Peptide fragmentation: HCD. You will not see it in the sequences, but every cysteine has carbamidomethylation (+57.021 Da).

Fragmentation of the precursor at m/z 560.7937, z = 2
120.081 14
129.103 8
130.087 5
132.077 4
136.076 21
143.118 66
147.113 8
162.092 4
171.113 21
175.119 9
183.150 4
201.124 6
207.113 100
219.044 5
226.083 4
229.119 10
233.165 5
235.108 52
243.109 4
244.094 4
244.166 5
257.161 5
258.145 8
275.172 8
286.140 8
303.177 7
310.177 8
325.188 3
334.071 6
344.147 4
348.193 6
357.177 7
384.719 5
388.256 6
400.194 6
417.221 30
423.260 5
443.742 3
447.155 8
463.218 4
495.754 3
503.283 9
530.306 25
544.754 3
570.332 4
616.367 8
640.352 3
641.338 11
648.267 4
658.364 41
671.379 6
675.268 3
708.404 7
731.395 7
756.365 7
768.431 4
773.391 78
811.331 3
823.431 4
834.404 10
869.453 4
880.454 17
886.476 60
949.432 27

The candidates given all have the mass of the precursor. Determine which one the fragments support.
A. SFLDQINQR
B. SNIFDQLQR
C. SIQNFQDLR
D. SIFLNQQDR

Selected: A, SFLDQINQR. The counts of b and y ions that match are 11 for A, 2 for B, 2 for C and 4 for D.

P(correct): 99%
Explained peaks:
immonium F: 120.081
y1: 175.119
LD-CO internal: 201.124
a2: 207.113
LD internal: 229.119
b2: 235.108
NQ internal: 243.109
DQ internal: 244.094
y2: 303.177
b3: 348.193
LDQ internal: 357.177
y3-NH3: 400.194
y3: 417.221
y7^2+: 443.742
b4: 463.218
y4: 530.306
y5-NH3: 641.338
y5: 658.364
y6-NH3: 756.365
y6: 773.391
y7-NH3: 869.453
y7: 886.476